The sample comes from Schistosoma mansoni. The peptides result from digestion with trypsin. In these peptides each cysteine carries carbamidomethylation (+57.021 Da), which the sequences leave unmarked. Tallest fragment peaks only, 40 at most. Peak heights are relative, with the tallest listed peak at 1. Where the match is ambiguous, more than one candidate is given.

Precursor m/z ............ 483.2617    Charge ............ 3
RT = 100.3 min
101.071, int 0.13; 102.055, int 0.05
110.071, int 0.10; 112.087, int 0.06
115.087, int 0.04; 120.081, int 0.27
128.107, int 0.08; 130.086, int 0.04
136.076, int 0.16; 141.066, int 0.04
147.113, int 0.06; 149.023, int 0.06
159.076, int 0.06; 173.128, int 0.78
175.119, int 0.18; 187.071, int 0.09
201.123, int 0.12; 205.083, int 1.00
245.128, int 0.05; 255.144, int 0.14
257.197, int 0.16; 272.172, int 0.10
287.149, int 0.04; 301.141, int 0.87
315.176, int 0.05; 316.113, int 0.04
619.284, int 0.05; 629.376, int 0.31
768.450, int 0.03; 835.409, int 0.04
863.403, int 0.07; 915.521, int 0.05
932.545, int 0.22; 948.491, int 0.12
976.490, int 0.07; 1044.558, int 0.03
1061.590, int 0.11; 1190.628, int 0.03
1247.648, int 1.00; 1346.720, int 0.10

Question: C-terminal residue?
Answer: R, arginine.

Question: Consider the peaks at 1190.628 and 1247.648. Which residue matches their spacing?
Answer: Spacing 57.020 -> glycine (G), residue mass 57.021.

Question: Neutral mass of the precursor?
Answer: The expression (m/z − 1.00728) × 3 evaluates to 1446.763 Da.

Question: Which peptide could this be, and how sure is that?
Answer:
* TVGEEFRPFIPR - 99%

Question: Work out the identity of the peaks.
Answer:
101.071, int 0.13 unknown; 102.055, int 0.05 immonium E
110.071, int 0.10 unknown; 112.087, int 0.06 immonium R-NH3
115.087, int 0.04 unknown; 120.081, int 0.27 immonium F
128.107, int 0.08 unknown; 130.086, int 0.04 unknown
136.076, int 0.16 unknown; 141.066, int 0.04 unknown
147.113, int 0.06 unknown; 149.023, int 0.06 unknown
159.076, int 0.06 int(GE-CO); 173.128, int 0.78 a(2)
175.119, int 0.18 y(1); 187.071, int 0.09 int(GE)
201.123, int 0.12 b(2); 205.083, int 1.00 unknown
245.128, int 0.05 int(PF); 255.144, int 0.14 y(2)-NH3
257.197, int 0.16 unknown; 272.172, int 0.10 y(2)
287.149, int 0.04 unknown; 301.141, int 0.87 unknown
315.176, int 0.05 unknown; 316.113, int 0.04 int(GEE)
619.284, int 0.05 unknown; 629.376, int 0.31 y(5)
768.450, int 0.03 y(6)-NH3; 835.409, int 0.04 unknown
863.403, int 0.07 unknown; 915.521, int 0.05 y(7)-NH3
932.545, int 0.22 y(7); 948.491, int 0.12 unknown
976.490, int 0.07 unknown; 1044.558, int 0.03 y(8)-NH3
1061.590, int 0.11 y(8); 1190.628, int 0.03 y(9)
1247.648, int 1.00 y(10); 1346.720, int 0.10 y(11)

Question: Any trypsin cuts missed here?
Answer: There are none.

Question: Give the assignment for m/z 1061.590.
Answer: Peak at m/z 1061.590, assigned y(8): the last 8 residues (EFRPFIPR), charge 1+.